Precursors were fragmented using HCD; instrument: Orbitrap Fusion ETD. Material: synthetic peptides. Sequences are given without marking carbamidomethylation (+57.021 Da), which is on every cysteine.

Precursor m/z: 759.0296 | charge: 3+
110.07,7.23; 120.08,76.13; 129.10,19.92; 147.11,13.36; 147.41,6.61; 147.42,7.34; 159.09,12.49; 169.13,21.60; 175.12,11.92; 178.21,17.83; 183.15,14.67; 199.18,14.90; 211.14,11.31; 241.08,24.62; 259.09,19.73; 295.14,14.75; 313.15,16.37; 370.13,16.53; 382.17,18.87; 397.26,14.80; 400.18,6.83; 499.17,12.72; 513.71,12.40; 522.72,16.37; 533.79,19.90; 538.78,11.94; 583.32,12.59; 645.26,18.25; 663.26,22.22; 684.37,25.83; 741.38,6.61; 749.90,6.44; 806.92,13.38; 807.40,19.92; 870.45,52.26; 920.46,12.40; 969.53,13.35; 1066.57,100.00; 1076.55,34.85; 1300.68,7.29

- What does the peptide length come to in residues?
  Number of residues: 19.

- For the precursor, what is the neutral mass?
  In daltons, 2274.067, from (m/z − 1.00728) × 3.

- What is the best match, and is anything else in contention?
  QEEEFPSQSFPVWTADHLK (confident, 99%)

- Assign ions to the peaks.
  {"110.07": "imm. H", "120.08": "imm. F", "129.10": "y1-H2O", "147.11": "y1", "159.09": "imm. W", "241.08": "b2-NH3", "259.09": "int EE", "295.14": "int PSQ-H2O", "313.15": "int PSQ", "370.13": "b3-NH3", "397.26": "y3", "400.18": "int PSQS", "499.17": "b4-NH3", "533.79": "y9^2+", "583.32": "y5", "645.26": "b5-H2O", "663.26": "b5", "684.37": "y6", "806.92": "y14^2+", "870.45": "y7", "969.53": "y8", "1066.57": "y9", "1300.68": "y11"}

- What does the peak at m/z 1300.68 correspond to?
  m/z 1300.68 is identified as y11, representing the last 11 residues (SFPVWTADHLK), charge 1+.